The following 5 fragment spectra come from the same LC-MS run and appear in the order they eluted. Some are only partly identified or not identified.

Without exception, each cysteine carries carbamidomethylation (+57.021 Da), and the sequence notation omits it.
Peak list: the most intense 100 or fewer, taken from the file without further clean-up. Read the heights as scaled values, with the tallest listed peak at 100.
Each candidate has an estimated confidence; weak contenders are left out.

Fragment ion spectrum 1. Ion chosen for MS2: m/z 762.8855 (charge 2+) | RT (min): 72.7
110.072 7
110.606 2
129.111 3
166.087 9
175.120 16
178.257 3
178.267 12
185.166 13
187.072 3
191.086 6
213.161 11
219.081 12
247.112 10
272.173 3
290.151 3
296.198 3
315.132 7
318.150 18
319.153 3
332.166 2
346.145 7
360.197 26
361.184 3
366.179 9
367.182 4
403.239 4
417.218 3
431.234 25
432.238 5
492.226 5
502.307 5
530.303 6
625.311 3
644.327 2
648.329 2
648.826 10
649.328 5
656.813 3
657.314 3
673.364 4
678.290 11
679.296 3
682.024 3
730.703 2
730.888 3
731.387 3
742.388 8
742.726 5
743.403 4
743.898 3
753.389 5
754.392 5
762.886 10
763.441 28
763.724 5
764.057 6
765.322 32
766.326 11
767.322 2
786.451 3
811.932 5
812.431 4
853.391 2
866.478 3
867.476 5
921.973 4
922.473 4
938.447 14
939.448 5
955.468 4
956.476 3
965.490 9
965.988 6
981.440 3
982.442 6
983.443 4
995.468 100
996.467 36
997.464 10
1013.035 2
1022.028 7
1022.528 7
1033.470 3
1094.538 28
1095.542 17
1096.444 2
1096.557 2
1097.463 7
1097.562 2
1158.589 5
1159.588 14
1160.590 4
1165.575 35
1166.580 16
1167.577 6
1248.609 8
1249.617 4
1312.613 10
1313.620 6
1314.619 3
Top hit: VEHYEIAAYTTAR as its M+1 isotope 0.50
What each peak is:
110.072,imm(H)
175.120,y1
366.179,b3
367.182,b3 isotope
648.329,y11++
648.826,y11++ isotope
649.328,y11++ 2nd isotope
753.389,y7
754.392,y7 isotope
866.478,y8
867.476,y8 isotope
1158.589,y10
1159.588,y10 isotope
1160.590,y10 2nd isotope

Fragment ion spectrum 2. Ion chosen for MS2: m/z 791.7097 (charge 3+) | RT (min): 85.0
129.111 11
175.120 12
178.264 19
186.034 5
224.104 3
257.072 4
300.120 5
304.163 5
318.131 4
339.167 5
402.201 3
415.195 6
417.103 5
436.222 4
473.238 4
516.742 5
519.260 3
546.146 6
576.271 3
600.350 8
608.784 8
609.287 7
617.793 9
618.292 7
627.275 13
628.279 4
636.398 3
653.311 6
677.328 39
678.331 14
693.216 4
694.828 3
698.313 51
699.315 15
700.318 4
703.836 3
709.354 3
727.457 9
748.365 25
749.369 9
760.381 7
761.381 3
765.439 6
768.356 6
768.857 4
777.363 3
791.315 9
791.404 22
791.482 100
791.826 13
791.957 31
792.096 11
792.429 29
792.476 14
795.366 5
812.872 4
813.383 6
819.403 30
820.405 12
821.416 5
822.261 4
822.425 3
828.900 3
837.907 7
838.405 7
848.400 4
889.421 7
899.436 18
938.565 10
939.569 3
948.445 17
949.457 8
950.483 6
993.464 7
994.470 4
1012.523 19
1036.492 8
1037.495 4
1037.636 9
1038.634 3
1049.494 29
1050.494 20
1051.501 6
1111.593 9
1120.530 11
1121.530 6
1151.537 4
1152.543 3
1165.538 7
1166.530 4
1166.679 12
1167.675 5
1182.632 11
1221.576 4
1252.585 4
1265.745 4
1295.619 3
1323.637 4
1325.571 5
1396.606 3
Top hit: REEPDAPPTGTTATEAAPFEER as its M+1 isotope 0.99
What each peak is:
175.120,y1
304.163,y2
339.167,y5++
415.195,b3
516.742,b10-H2O++
576.271,b11++
617.793,b12-H2O++
618.292,b12-H2O++ isotope
627.275,b5
628.279,b5 isotope
653.311,b13-H2O++
677.328,y5
678.331,y5 isotope
698.313,b6
699.315,b6 isotope
700.318,b6 2nd isotope
703.836,b14-H2O++
748.365,y6
749.369,y6 isotope
768.356,b15-H2O++
768.857,b15-H2O++ isotope
777.363,b15++
795.366,b7
812.872,b16++
819.403,y7
820.405,y7 isotope
821.416,y7 2nd isotope
822.425,y7 3rd isotope
828.900,y16-H2O++
837.907,y16++
838.405,y16++ isotope
848.400,b17++
948.445,y8
993.464,b9
994.470,b9 isotope
1049.494,y9
1050.494,y9 isotope
1051.501,y9 2nd isotope
1120.530,y10
1121.530,y10 isotope
1151.537,b11
1152.543,b11 isotope
1221.576,y11
1252.585,b12

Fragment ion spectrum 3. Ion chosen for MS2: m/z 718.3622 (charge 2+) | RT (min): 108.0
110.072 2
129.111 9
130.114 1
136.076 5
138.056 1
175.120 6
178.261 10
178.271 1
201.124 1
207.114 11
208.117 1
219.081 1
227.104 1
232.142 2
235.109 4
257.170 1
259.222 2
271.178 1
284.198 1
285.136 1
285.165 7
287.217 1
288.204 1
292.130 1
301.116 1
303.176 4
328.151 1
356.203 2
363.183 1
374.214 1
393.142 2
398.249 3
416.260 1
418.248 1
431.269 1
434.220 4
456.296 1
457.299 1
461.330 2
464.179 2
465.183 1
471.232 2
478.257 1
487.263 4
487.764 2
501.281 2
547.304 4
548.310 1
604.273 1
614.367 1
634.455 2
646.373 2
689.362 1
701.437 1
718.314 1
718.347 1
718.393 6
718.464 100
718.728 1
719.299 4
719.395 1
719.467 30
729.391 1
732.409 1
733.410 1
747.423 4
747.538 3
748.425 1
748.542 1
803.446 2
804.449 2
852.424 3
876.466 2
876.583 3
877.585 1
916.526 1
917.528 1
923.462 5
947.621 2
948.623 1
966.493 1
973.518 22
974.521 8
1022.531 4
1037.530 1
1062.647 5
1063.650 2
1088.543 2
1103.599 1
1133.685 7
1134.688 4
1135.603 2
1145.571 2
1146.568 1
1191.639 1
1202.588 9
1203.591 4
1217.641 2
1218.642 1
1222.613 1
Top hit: AM[Oxidation]NGEIAFEPALR as its M+1 isotope 0.45
What each peak is:
175.120,y1
219.081,b2
271.178,y2-NH3
288.204,y2
456.296,y4
457.299,y4 isotope
732.409,y6
733.410,y6 isotope
803.446,y7
804.449,y7 isotope
916.526,y8
917.528,y8 isotope

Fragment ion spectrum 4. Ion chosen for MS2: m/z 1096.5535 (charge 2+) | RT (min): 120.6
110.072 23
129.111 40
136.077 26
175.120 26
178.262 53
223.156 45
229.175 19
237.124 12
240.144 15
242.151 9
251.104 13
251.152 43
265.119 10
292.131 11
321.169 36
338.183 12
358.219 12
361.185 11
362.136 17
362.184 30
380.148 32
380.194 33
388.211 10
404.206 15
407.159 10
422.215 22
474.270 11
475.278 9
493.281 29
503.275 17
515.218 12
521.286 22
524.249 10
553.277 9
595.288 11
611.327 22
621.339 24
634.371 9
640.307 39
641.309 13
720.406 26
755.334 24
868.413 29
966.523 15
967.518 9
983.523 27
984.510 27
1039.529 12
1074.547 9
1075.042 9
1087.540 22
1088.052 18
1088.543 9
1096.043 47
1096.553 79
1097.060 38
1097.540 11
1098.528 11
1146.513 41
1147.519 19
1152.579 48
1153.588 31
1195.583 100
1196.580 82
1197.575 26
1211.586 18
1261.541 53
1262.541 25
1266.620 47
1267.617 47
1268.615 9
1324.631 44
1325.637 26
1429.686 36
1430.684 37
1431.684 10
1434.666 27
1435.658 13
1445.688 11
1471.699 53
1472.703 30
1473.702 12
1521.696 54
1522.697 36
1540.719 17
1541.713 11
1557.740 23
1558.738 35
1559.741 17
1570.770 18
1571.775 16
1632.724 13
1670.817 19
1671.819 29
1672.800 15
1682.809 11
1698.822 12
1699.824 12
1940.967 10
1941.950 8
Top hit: HIEIQVFGDGEGNAIHLGER as its M+1 isotope 0.99
What each peak is:
110.072,imm(H)
175.120,y1
223.156,a2
251.152,b2
361.185,y3
362.184,b3-H2O
380.194,b3
474.270,y4
493.281,b4
611.327,y5
621.339,b5
720.406,b6
966.523,y9
967.518,y9 isotope
1039.529,b9
1087.540,prec-NH3++
1152.579,y11
1153.588,y11 isotope
1267.617,y12
1268.615,y12 isotope
1324.631,y13
1325.637,y13 isotope
1471.699,y14
1472.703,y14 isotope
1473.702,y14 2nd isotope
1570.770,y15
1571.775,y15 isotope
1698.822,y16
1699.824,y16 isotope
1940.967,y18

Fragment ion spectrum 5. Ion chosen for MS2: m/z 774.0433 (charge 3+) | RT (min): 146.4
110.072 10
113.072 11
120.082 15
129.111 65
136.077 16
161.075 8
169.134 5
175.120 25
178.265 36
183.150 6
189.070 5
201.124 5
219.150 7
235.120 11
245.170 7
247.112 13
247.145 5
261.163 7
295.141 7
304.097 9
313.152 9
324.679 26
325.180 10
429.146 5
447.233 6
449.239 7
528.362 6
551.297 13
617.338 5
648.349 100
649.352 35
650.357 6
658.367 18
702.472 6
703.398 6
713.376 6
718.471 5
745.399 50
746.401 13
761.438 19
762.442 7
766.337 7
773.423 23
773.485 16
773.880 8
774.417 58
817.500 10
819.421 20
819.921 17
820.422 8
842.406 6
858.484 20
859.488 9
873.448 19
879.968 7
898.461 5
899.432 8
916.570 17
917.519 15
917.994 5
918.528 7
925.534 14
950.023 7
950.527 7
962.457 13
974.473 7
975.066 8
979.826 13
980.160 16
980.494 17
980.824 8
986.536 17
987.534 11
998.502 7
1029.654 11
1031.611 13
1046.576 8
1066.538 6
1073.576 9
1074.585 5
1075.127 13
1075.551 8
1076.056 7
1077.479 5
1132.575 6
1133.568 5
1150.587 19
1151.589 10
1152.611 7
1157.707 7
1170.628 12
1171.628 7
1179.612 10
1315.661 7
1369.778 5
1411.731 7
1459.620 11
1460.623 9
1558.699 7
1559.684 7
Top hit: GMDAADPHLTTYEGVLPGFTAR as its M+1 isotope 0.99
What each peak is:
110.072,imm(H)
120.082,imm(F)
136.077,imm(Y)
161.075,a2
175.120,y1
189.070,b2
304.097,b3
324.679,y6++
325.180,y6++ isotope
551.297,y5
648.349,y6
649.352,y6 isotope
650.357,y6 2nd isotope
761.438,y7
762.442,y7 isotope
879.968,y16++
917.519,y9
918.528,y9 isotope
1046.576,y10
1411.731,y13
1459.620,b14
1460.623,b14 isotope
1558.699,b15

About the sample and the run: The material is from Rhizobium etli CFN 42. Experimental condition: strain: CFN42; material: bacteroids from root nodules; setting: symbiosis with Phaseolus vulgaris; time: 18 days post-inoculation. The peptides come from proteins digested with trypsin. Mass spectrometer LTQ, fragmentation HCD.